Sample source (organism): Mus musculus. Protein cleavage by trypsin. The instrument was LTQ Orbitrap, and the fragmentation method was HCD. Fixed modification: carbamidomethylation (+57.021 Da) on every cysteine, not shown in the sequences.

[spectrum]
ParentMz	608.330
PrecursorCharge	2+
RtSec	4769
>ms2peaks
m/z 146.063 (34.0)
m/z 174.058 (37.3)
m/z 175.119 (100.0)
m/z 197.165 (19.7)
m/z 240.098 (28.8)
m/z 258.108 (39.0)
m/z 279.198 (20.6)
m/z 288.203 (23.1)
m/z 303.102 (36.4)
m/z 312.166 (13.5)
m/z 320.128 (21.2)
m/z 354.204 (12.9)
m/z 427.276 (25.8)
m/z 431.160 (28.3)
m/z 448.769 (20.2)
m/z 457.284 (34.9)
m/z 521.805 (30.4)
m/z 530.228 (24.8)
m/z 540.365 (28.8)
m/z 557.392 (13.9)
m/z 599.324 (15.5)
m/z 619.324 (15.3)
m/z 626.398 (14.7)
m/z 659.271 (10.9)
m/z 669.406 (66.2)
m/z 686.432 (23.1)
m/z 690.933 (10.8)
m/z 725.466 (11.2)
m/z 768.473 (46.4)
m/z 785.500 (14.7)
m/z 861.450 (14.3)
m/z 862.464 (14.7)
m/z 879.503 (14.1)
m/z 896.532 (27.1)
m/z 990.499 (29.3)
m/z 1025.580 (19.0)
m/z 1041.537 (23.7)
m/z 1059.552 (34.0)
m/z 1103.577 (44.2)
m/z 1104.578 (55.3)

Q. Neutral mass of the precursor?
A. Result 1214.645 Da; calc: (m/z − 1.00728) × 2.

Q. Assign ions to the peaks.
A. y(1)+ +R 175.119, y(4)+ +ILR 557.392, y(4)++ 279.198, y(5)+ +E 686.432, y(6)+ +V 785.500, y(7)++ +Q 457.284, y(8)++ +E 521.805, b(1)+ +[+42.0106]-M 174.058, b(2)+ +E 303.102, b(3)+ +Q 431.160, b(4)+ +V 530.228, b(5)+ +E 659.271, b(8)+ +ILR 1041.537, y(3)-NH3+ 427.276, y(4)-NH3+ 540.365, y(5)-NH3+ 669.406, y(6)-NH3+ 768.473, y(7)-NH3+ 896.532, y(7)-NH3++ 448.769, y(8)-NH3+ 1025.580, a(1)+ 146.063, precursor-H2O++ 599.324, internal EQ-H2O 240.098, internal EQ 258.108

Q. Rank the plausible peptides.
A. {"[+42.0106]-MEQVEILRR": "99%"}